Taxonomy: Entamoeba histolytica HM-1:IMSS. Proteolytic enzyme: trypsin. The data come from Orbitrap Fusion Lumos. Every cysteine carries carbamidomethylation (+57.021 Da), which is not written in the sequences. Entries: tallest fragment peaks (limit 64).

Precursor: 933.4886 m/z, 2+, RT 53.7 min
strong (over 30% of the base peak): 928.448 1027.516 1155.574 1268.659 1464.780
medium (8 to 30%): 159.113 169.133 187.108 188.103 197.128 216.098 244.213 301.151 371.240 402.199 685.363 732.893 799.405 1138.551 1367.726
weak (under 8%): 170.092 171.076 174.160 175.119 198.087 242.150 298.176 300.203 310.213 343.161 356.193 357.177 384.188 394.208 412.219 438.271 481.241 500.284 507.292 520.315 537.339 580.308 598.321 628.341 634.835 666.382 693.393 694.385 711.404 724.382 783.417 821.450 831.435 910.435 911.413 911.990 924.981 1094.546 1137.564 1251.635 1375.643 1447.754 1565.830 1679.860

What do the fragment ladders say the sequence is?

The precursor at m/z 933.4886 with charge 2+ has a neutral mass of 1864.963 Da.

Start at 19.018 (water plus a proton) and follow the y series from the C-terminus:
y1 175.119: +156.101 = R
y3 371.240: +196.121 = tentatively P + V, order unknown
y4 500.284: +129.044 = E
y5 628.341: +128.057 = Q
y6 685.363: +57.022 = G
y7 799.405: +114.042 = N
y8 928.448: +129.043 = E
y9 1027.516: +99.068 = V
y10 1155.574: +128.058 = Q
y11 1268.659: +113.085 = L/I
y12 1367.726: +99.067 = V
y13 1464.780: +97.054 = P
y14 1565.830: +101.050 = T
y15 1679.860: +114.030 = N
Going from the last y ion to the whole peptide (MH+): 186.11 = tentatively S + V, order unknown

The b-ion series, read from the N-terminus, with a start of 1.007 (one proton):
b2 187.108: +186.101 = tentatively S + V, order unknown
b3 301.151: +114.043 = N
b4 402.199: +101.048 = T
b6 598.321: +196.122 = tentatively P + V, order unknown
b7 711.404: +113.083 = L/I

Combined: (186.101 Da)NTPVLQVENGQE(196.121 Da)R. These steps give only the mass of each gap. Leu and Ile weigh the same, so both are written L.

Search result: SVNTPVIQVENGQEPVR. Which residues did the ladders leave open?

- SV: calculated 186.100, observed 186.101
- PV: calculated 196.121, observed 196.121
Peptide mass: 1864.964 Da (calculated).

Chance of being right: 99%
Annotated peaks:
ion	m/z
a2	159.113
internal PV-28	169.133
y1	175.119
b2	187.108
internal NT-28	188.103
internal PV	197.128
internal NT-18	198.087
internal NT	216.098
internal IQ	242.150
internal TPV	298.176
b3	301.151
internal PVI	310.213
internal VEN	343.161
internal QVE	357.177
y3	371.240
b4-18	384.188
b4	402.199
internal VNTP	412.219
internal PVIQ	438.271
b5-18	481.241
y4	500.284
internal PVIQV	537.339
b6-18	580.308
b6	598.321
y5	628.341
y11(2+)	634.835
internal PVIQVE	666.382
y6	685.363
b7-18	693.393
b7	711.404
y13-17(2+)	724.382
y13(2+)	732.893
y14(2+)	783.417
y7	799.405
b8-18	821.450
y15-18(2+)	831.435
y8-18	910.435
y8-17	911.413
prec-17(2+)	924.981
y8	928.448
y9	1027.516
y10-18	1137.564
y10-17	1138.551
y10	1155.574
y11-17	1251.635
y11	1268.659
y12	1367.726
y13-17	1447.754
y13	1464.780
y14	1565.830
y15	1679.860